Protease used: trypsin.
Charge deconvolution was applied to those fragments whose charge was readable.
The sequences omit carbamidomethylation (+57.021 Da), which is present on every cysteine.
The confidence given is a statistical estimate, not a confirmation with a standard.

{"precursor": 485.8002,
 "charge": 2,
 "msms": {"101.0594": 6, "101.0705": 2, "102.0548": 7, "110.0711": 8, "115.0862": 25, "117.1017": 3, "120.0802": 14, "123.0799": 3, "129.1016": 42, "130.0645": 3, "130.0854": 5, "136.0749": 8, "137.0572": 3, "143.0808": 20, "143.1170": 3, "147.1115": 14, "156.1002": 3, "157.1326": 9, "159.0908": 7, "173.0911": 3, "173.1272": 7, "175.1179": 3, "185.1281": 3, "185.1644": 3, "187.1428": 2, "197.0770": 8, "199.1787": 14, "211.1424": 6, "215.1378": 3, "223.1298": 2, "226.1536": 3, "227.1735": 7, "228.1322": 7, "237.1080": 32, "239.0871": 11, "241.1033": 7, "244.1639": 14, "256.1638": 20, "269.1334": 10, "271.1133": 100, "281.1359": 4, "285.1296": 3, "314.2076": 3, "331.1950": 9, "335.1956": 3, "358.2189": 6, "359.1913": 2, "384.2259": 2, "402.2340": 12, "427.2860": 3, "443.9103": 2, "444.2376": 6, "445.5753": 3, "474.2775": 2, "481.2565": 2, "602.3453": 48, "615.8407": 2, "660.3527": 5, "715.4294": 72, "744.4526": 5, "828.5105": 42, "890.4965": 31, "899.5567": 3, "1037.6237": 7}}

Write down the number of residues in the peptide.
It contains 9 residues.

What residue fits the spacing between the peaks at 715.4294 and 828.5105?
gap=113.0811; residue=leucine or isoleucine (L/I); residue mass=113.0841

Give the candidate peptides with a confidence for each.
AALQARRGK
Reliability: 0.95
Also possible: none in contention

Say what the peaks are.
  101.0705 immonium Q
  115.0862 a_2
  129.1016 y_1-H2O
  130.0854 y_1-NH3
  143.0808 b_2
  147.1115 y_1
  256.1638 b_3
  358.2189 y_6 2+
  384.2259 b_4
  715.4294 y_6
  828.5105 y_7
  899.5567 y_8

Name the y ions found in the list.
y1, y6, y7 and y8.

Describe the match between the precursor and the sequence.
Referenced to the computed m/z of 485.7989, the error is +2.7 ppm.

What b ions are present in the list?
b2, b3 and b4.

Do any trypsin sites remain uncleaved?
2, namely after R6 and R7.